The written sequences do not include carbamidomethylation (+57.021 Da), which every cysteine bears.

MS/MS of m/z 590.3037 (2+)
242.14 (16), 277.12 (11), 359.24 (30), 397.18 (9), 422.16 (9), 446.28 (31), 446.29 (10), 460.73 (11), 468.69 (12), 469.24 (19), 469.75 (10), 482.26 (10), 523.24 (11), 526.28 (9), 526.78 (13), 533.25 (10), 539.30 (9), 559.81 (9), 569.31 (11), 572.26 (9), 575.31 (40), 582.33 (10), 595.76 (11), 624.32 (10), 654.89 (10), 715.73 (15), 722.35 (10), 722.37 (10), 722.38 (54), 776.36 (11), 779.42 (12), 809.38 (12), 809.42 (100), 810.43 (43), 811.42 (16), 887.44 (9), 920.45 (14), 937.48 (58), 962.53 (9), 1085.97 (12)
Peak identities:
277.12	int FE
359.24	y3
446.28	y4
460.73	y8-NH3++
469.24	y8++
575.31	y5
722.38	y6
809.42	y7
920.45	y8-NH3
937.48	y8
Peptide candidates:
#1 ELQSFESALR (prob. 99%)
PTMs: none; Calculated mass: 1178.5932 Da; Intensity explained: 51%; Backbone bonds with an ion: 6 of 9; Protein match: Pyruvoyl-dependent arginine decarboxylase (pdaD, A0ABY6HQK8); Residues: 18-27; Taxon: Candidatus Lokiarchaeum

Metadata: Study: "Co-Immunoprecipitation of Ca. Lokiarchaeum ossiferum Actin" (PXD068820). Sample organism: Candidatus Lokiarchaeum ossiferum. Experimental condition: material: formaldehyde-crosslinked cell lysate; treatment: IgG beads (control); extract: immunoprecipitation, on-bead digest. Enzyme: trypsin. The peptides were measured on timsTOF HT.